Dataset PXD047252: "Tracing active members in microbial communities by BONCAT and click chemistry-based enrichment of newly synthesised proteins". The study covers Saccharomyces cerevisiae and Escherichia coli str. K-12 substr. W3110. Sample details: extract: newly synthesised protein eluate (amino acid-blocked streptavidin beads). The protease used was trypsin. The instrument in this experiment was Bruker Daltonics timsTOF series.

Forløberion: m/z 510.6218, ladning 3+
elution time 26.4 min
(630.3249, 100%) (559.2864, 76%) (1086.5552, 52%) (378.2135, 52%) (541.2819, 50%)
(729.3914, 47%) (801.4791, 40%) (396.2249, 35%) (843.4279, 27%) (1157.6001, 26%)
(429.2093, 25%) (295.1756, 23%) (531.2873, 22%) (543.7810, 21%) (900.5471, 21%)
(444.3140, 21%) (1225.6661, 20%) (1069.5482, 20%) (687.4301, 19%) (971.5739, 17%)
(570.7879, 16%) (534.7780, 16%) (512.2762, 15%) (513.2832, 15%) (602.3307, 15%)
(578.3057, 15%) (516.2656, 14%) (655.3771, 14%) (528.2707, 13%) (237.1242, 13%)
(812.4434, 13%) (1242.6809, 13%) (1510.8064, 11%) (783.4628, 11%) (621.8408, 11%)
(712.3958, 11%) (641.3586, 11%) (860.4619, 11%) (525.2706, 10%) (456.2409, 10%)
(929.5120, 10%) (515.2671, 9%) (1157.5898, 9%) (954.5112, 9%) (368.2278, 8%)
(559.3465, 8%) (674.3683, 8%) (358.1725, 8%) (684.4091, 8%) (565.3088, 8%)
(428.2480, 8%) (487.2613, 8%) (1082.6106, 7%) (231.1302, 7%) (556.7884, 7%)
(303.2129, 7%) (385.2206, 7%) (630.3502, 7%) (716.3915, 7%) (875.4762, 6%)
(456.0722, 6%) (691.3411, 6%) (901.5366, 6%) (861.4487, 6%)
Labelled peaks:
630.3249  b_6
559.2864  b_5
1086.5552  b_10
378.2135  b_4-H2O
541.2819  b_5-H2O
729.3914  b_7
801.4791  y_7
396.2249  b_4
843.4279  b_8
429.2093  internal-NKDA
295.1756  b_3-H2O
531.2873  a_5
543.7810  b_10++
900.5471  y_8
444.3140  y_4
687.4301  y_6
971.5739  y_9
570.7879  b_11-NH3++
534.7780  b_10-H2O++
602.3307  a_6
783.4628  y_7-H2O
1157.5898  b_11
954.5112  b_9-NH3
368.2278  a_4
559.3465  y_5
358.1725  internal-NKD
428.2480  internal-KDAI
Likeliest peptide: QALT(-h2o)YAVNKDAIIK
Estimated confidence: 0.85
Modified residues: dehydration on T4
Molecular formula: C70H116N18O20
Theoretical neutral mass: 1528.8613 Da
Explained intensity: 66%
Cleavages seen: 8 of 13
Residues the ladder does not order: Q1-T4, I12-K14